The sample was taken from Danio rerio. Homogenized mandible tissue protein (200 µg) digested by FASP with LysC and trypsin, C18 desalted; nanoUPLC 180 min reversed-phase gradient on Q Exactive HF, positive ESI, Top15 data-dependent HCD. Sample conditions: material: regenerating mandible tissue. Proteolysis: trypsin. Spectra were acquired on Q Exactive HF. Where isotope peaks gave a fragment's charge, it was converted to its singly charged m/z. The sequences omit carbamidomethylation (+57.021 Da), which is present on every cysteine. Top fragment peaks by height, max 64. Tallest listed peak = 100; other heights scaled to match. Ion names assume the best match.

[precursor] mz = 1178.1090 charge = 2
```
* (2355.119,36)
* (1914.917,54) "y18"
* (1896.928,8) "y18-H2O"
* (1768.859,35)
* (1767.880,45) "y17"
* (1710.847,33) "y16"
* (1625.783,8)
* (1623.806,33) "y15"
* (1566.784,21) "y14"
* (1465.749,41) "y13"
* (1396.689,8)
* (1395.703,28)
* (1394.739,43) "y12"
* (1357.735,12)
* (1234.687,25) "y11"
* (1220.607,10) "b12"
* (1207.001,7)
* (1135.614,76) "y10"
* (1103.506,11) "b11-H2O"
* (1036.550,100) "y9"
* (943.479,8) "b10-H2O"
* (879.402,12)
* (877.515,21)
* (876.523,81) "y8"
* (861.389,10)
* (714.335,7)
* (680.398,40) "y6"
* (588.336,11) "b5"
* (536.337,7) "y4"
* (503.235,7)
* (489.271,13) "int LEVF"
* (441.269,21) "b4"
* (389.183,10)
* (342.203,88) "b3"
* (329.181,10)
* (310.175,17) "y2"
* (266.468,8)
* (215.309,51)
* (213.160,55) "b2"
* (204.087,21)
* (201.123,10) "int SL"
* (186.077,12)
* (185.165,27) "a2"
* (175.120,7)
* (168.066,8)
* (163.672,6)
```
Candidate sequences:
- VLEVFGSGTACVVCPVGSLLYK, 0.99
Calculated monoisotopic mass: 2354.2014 Da; Source protein: Branched-chain-amino-acid aminotransferase, mitochondrial isoform X1 (bcat2, A0AC58ILX1); Organism: Danio rerio; Measured neutral mass: 2354.203 Da; Order not shown by the fragments: V1-L2, P15-V16, G17-S18, Y21-K22